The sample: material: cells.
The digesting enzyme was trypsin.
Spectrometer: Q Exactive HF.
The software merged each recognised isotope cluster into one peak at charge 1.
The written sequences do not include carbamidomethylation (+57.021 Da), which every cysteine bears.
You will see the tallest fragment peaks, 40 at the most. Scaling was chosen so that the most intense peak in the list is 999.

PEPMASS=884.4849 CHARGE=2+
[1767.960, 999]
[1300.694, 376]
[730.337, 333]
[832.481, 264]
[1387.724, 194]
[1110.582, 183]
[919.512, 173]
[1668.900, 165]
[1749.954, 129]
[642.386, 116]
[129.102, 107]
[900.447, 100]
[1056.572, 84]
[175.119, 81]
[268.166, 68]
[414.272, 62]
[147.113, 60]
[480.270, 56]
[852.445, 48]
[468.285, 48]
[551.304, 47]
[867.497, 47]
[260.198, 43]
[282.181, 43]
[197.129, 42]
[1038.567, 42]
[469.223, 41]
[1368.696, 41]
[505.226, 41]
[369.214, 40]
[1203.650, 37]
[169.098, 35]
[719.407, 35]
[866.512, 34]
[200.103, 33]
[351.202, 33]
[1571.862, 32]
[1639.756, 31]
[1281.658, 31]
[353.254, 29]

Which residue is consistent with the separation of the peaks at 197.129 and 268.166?
The residue matching the gap of 71.037 is alanine (A), residue mass 71.037.

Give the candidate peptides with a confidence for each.
VPALSPFHSPAIAPHAR
Est. probability: 0.99

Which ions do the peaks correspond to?
y1	175.119
b2	197.129
b3	268.166
int(PAL)	282.181
int(PALS)	369.214
b5	468.285
int(SPFH)	469.223
y4	480.270
y5	551.304
y8	832.481
y9	919.512
y10-H2O	1038.567
y10	1056.572
y11	1203.650
y12	1300.694
y13	1387.724
y15	1571.862
y16	1668.900
prec	1767.960

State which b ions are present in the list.
b2, b3 and b5.